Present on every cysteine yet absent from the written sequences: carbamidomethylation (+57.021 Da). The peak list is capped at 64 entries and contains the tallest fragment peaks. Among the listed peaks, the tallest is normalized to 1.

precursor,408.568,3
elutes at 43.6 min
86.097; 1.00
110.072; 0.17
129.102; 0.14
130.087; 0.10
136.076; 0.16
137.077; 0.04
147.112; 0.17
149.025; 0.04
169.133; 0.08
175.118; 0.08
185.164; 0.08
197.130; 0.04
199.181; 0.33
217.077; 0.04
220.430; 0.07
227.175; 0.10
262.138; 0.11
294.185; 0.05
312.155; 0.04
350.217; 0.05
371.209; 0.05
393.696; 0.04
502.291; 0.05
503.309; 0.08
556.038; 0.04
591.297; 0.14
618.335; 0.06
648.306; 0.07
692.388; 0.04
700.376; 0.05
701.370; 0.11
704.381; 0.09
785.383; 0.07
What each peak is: y1 at 147.112 | y3 at 371.209 | y5 at 648.306 | y6 at 785.383 | b2 at 227.175 | y1-18 at 129.102 | y1-17 at 130.087 | a2 at 199.181 | int LVH at 350.217 | imm(L/I) at 86.097 | imm(H) at 110.072 | imm(Y) at 136.076 | imm(Y) iso1 at 137.077
Leading candidate: IILVHYNHSK
Confidence: confident
Modifications: none | Matched intensity: 65% | Bonds covered: 5 of 9 | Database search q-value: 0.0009 | From protein: Polysaccharide pyruvyl transferase domain-containing protein (SP_0355, A0A0H2UNJ0) | Residues: 189-198 | Stretches of unproven order: L3-V4, Y6-N7, H8-S9

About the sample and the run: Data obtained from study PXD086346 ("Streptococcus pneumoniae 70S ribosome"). Organism: Streptococcus pneumoniae TIGR4. Sample conditions: strain: TIGR4; material: purified 70S ribosome; extract: in-gel trypsin digest, three gel slices. Enzyme used for proteolysis: trypsin. MS/MS acquired on Q Exactive HF.